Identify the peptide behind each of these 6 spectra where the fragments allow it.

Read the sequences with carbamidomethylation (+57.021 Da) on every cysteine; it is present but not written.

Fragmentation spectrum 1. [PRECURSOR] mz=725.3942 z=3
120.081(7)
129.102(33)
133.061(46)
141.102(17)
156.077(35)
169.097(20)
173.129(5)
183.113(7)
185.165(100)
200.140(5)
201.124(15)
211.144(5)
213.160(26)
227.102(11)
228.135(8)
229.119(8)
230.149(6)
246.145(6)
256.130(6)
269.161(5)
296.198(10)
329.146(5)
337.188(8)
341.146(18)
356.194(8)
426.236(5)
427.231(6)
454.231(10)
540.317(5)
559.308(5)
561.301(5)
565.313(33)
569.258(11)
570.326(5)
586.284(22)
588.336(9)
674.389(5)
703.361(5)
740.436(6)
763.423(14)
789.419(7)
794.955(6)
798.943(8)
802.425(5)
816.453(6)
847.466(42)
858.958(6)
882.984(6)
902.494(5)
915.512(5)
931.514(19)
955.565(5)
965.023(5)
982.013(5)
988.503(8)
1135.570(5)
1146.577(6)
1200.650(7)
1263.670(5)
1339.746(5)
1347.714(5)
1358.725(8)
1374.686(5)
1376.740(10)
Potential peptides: none found

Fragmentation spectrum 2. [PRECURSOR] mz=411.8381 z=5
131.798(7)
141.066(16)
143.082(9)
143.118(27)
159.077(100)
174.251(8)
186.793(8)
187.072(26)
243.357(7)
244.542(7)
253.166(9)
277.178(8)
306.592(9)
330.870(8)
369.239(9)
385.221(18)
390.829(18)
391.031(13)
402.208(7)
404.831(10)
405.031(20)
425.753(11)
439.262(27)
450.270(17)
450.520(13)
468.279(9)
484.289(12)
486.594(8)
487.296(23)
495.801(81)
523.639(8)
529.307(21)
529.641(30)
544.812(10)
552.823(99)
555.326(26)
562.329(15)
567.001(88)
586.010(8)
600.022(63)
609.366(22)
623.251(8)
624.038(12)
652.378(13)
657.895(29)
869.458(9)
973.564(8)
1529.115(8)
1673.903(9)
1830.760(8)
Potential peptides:
1. DAAVLRDPLNPRLHAQRL (99%)
Fragment ions:
- 159.08: a2
- 552.82: y9++
- 567.00: y14+++
- 495.80: y8++
- 600.02: y15+++
- 529.64: y13+++ isotope
- 657.90: y11++
- 187.07: b2
- 487.30: y4
- 609.37: y10++
- 529.31: y13+++
- 385.22: int LRD
- 484.29: int VLRD
- 143.08: int AA
- 330.87: y8+++
- 973.56: y8-NH3

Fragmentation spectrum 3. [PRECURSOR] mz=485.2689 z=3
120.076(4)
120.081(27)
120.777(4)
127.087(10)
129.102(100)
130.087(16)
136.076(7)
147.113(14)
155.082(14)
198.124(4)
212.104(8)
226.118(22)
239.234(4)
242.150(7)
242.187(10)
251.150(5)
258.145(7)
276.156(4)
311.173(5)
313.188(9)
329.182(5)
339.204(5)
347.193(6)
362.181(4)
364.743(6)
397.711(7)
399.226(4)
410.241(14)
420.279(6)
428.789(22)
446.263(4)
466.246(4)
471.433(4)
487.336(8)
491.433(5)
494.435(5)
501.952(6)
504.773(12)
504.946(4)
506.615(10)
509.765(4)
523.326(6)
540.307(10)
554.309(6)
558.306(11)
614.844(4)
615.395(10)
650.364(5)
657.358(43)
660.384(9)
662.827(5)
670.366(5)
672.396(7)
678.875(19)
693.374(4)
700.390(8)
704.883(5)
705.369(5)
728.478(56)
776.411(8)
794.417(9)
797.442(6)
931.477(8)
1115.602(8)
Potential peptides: not identified

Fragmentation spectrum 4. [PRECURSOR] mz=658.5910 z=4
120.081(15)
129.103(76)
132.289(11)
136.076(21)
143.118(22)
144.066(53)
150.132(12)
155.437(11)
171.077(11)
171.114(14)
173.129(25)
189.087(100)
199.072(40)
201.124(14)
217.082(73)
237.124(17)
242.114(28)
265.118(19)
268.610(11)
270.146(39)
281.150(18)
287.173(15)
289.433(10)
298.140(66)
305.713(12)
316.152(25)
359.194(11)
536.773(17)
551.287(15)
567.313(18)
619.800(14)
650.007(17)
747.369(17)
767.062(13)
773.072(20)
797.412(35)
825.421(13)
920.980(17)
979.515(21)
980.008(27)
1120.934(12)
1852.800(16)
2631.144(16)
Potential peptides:
1. DTVASTVDSTKKTAQSTLETGKTYV (90%)
Fragment ions:
- 189.09: a2
- 217.08: b2
- 298.14: b3-H2O
- 199.07: b2-H2O
- 797.41: y7
- 980.01: y18++ isotope
- 316.15: b3
- 136.08: immonium Y
- 979.52: y18++
- 281.15: y2
- 567.31: y5
- 287.17: int TGK
- 359.19: int TVAS

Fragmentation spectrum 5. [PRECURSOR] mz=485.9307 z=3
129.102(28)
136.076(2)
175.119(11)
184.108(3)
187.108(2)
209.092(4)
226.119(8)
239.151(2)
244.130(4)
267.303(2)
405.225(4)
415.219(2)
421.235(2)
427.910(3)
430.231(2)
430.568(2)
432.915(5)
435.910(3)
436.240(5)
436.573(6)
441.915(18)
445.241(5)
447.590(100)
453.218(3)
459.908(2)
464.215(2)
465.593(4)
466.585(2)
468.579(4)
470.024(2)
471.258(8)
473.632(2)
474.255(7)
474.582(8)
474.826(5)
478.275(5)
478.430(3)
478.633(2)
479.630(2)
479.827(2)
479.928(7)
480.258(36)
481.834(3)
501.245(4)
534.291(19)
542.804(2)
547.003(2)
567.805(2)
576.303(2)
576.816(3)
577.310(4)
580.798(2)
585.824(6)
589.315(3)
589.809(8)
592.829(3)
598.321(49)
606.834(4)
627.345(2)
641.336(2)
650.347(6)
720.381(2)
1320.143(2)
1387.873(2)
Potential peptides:
1. DKQVRTARYYR (95%)
Fragment ions:
- 447.59: y10+++
- 598.32: y9-NH3++
- 480.26: prec-NH3+++
- 534.29: y8-NH3++
- 175.12: y1
- 471.26: b4
- 226.12: b2-H2O
- 479.93: prec-H2O+++
- 478.28: b8++
- 606.83: y9++
- 501.25: y3
- 244.13: b2
- 542.80: y8++
- 136.08: immonium Y
- 641.34: b10++
- 415.22: y6++

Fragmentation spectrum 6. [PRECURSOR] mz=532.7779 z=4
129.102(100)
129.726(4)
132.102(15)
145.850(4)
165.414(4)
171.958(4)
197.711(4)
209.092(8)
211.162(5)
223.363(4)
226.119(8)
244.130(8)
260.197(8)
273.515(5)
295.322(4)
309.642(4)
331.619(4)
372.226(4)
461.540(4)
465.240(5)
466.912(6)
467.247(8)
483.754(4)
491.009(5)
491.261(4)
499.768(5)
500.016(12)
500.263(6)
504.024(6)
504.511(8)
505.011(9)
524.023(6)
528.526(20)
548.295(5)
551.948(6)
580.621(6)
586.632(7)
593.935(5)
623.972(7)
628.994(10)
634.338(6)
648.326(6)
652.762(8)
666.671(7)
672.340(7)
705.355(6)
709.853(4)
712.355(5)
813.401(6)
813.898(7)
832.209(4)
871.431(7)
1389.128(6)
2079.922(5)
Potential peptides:
1. DKKDKDHVKKEEGDSEKL (90%)
Fragment ions:
- 528.53: prec-NH3++++
- 132.10: y1
- 628.99: y16+++
- 226.12: b2-H2O
- 260.20: y2
- 244.13: b2
- 467.25: y12+++ isotope
- 466.91: y12+++
- 504.02: y17++++
- 580.62: b15+++
- 648.33: y6
- 712.36: b6-H2O
- 483.75: b8++
- 372.23: b3

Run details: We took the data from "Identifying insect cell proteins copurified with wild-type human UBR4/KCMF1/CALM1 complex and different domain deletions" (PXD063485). Origin (species): Trichoplusia ni. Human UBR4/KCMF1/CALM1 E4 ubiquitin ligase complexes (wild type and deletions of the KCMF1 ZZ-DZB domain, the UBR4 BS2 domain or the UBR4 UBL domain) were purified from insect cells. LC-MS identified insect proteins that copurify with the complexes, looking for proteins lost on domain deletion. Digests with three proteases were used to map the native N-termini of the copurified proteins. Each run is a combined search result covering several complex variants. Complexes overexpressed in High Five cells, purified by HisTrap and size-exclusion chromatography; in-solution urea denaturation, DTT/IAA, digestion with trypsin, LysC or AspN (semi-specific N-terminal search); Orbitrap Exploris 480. Sample details: strain: High Five cells; material: purified recombinant human UBR4/KCMF1/CALM1 complex with copurified insect proteins; extract: HisTrap affinity and size-exclusion purification. The peptides result from digestion with Asp-N. Which instrument and fragmentation? Orbitrap Exploris 480 and HCD.